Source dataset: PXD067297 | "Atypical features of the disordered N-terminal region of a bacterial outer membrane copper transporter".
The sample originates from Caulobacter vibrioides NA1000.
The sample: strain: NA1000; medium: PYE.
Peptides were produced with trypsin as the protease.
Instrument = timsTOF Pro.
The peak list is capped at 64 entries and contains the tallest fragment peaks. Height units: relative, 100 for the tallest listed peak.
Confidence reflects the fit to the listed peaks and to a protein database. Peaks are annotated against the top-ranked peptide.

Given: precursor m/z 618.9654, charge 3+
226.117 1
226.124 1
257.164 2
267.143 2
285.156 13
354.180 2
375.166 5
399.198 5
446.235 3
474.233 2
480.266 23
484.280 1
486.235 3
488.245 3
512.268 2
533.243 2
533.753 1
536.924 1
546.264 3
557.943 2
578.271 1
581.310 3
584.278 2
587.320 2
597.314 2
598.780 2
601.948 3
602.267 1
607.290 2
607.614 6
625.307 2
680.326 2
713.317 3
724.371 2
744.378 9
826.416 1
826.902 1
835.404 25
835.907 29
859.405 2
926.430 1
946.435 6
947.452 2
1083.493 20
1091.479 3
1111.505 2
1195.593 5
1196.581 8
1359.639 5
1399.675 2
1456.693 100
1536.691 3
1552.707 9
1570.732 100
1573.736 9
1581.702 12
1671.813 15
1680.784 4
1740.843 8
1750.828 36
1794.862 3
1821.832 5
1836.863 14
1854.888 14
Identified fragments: 1456.69 [y12] | 1570.73 [y13] | 835.91 [y14++ M+1] | 835.40 [y14++] | 480.27 [y4] | 1083.49 [y9] | 1854.89 [precursor] | 285.16 [b3] | 1552.71 [y13-H2O] | 744.38 [y6] | 1196.58 [y10] | 1740.84 [y15] | 946.44 [y8] | 1359.64 [y11] | 375.17 [int. NPY] | 399.20 [b4] | 1680.78 [b15] | 581.31 [y5] | 859.41 [y7] | 267.14 [b3-H2O] | 680.33 [y11++] | 1111.51 [b10] | 474.23 [int. VNPY] | 257.16 [a3] | 533.24 [y9-H2O++] | 826.90 [y14-NH3++]
Match: NAVNPYLHSDYTPAHR, 0.99
Mods: none
Elemental formula: C82H119N25O25
Error: -3.5 ppm
From protein: Signal peptide peptidase A (sppA, A0A0H3C8B4)
Protein positions: 190-205
Protein's organism: Caulobacter vibrioides
Observed mass: 1853.874 Da
Order not fixed by the main ion series: P13-H15